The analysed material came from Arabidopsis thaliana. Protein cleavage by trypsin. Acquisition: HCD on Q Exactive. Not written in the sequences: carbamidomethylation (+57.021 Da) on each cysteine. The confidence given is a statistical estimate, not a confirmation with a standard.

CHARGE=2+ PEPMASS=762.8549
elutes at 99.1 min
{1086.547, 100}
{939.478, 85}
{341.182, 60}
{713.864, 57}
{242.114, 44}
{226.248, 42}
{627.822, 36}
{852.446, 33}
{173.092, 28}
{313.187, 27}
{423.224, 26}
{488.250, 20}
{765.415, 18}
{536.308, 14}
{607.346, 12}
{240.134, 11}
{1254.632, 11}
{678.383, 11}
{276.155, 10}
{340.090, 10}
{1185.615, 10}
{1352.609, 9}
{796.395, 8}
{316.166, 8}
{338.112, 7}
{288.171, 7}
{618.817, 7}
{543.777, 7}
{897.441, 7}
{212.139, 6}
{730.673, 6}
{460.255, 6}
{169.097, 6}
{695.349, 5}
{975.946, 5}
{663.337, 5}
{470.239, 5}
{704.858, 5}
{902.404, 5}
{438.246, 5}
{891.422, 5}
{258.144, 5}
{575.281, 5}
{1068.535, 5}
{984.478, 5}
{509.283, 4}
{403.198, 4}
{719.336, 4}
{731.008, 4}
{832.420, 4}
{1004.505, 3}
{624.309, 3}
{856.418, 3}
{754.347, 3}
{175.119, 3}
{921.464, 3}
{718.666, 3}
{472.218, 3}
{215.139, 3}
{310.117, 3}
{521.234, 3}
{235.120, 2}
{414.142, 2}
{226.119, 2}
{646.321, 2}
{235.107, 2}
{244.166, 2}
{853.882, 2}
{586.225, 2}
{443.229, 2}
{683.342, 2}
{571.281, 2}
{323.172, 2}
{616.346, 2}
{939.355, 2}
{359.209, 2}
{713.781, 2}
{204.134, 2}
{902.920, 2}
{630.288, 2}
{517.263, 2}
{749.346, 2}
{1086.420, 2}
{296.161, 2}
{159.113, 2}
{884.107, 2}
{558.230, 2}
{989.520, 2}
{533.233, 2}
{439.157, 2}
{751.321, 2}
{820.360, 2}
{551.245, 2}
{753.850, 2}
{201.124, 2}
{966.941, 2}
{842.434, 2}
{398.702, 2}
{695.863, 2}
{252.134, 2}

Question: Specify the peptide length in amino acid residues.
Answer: 14 residues in total.

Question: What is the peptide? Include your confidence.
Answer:
#1 TAS(+79.97)VFSSSAALFEK	0.99

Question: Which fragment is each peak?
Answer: 276.155 = y2 | 423.224 = y3 | 536.308 = y4 | 607.346 = y5 | 678.383 = y6 | 765.415 = y7 | 852.446 = y8 | 939.478 = y9 | 470.239 = y9(2+) | 1086.547 = y10 | 543.777 = y10(2+) | 1185.615 = y11 | 1352.609 = y12 | 173.092 = b2 | 340.090 = b3 | 439.157 = b4 | 586.225 = b5 | 258.144 = y2-18 | 921.464 = y9-18 | 1068.535 = y10-18 | 1254.632 = y12-98 | 627.822 = y12-98(2+) | 663.337 = y13-98(2+) | 242.114 = b3-98 | 341.182 = b4-98 | 488.250 = b5-98 | 575.281 = b6-98 | 749.346 = b8-98 | 891.422 = b10-98 | 1004.505 = b11-98 | 558.230 = a5 | 713.864 = p-98(2+) | 753.850 = p-18(2+) | 754.347 = p-17(2+) | 235.107 = internal FS | 338.112 = internal AS(+79.97)V | 414.142 = internal S(+79.97)VF

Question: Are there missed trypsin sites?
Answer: No.

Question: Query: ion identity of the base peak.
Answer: m/z 1086.547: y10, the last 10 residues (FSSSAALFEK), charge 1+.

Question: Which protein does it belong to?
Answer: ARM repeat superfamily protein (At2g41830, F4ILW4), residues 547 to 560 (other genes whose proteins hold it: 3).